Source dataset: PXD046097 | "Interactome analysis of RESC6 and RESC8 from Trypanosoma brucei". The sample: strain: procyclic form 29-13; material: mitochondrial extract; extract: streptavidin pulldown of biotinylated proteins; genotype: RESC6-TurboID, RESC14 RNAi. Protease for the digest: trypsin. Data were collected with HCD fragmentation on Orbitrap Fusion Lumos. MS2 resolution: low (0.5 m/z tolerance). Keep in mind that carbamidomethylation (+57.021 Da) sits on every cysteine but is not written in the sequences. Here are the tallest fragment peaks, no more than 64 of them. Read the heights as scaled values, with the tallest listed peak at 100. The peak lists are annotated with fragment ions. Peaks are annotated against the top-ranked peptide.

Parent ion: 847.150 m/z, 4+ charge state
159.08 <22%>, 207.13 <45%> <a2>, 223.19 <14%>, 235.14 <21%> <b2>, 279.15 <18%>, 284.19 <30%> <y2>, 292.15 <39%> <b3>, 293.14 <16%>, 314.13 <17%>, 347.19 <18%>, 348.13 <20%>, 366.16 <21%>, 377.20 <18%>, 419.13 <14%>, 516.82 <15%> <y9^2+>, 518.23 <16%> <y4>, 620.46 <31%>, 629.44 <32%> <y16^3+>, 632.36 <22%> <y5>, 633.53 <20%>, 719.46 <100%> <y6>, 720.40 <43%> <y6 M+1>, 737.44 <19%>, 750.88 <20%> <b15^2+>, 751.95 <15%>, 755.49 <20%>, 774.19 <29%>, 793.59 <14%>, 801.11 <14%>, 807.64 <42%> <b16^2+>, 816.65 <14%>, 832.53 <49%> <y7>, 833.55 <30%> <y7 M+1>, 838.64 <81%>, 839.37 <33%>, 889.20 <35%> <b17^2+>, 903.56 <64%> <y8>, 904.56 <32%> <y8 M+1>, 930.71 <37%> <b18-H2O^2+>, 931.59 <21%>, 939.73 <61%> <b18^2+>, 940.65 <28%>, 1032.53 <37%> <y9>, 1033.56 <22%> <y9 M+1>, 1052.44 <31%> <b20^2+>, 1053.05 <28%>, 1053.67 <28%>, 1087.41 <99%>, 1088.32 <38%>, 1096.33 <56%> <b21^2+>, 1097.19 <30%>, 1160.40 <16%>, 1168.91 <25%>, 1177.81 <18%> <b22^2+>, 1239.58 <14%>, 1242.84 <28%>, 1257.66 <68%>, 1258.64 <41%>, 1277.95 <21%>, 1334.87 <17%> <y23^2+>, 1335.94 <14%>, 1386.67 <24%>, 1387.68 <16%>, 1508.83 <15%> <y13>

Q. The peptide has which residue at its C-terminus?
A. Lysine, written K.

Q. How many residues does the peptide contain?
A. The peptide has 31 residues.

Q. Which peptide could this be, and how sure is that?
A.
* SFGIAGGKPFDGDNHIYTPESYEALSNAYHK [99%]